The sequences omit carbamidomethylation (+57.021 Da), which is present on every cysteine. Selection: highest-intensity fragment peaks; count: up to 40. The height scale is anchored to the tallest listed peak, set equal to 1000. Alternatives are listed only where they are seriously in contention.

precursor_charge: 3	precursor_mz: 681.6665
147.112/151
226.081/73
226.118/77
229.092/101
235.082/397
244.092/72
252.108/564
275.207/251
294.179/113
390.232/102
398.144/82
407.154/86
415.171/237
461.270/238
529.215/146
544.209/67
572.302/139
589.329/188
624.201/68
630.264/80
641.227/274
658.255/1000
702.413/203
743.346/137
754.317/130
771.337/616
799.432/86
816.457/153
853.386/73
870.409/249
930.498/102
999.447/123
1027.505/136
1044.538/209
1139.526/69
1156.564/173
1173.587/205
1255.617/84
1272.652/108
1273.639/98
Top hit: NHYNEIVENNNLQADKK
ID confidence: 99%
Modified residues: none | Theoretical neutral mass: 2041.9817 Da | Bond coverage: 15 of 16 | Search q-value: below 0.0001 | Organism: Mytilus edulis | Measured neutral mass: 2041.978 Da
Assigned peaks: 147.112 is y1, 275.207 is y2, 390.232 is y3, 461.270 is y4, 589.329 is y5, 702.413 is y6, 816.457 is y7, 930.498 is y8, 1044.538 is y9, 1173.587 is y10, 1272.652 is y11, 252.108 is b2, 415.171 is b3, 529.215 is b4, 658.255 is b5, 771.337 is b6, 870.409 is b7, 999.447 is b8, 572.302 is y5-NH3, 799.432 is y7-NH3, 1027.505 is y9-NH3, 1156.564 is y10-NH3, 1255.617 is y11-NH3, 235.082 is b2-NH3, 398.144 is b3-NH3, 641.227 is b5-NH3, 754.317 is b6-NH3, 853.386 is b7-NH3, 630.264 is a5, 743.346 is a6, 226.081 is internal NE-H2O, 229.092 is internal NN, 244.092 is internal NE, 407.154 is internal YNE

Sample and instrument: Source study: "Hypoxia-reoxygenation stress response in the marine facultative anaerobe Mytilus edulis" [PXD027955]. organism=Mytilus edulis. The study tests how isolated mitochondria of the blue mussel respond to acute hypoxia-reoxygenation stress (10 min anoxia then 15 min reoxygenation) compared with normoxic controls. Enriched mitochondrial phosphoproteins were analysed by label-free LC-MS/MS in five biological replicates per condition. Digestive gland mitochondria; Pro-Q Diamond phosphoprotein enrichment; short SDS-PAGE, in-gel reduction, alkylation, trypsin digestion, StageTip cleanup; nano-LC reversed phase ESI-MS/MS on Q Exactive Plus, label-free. The sample: material: digestive gland mitochondria; extract: phosphoprotein enrichment; treatment: normoxic control. Protein digestion was performed with trypsin.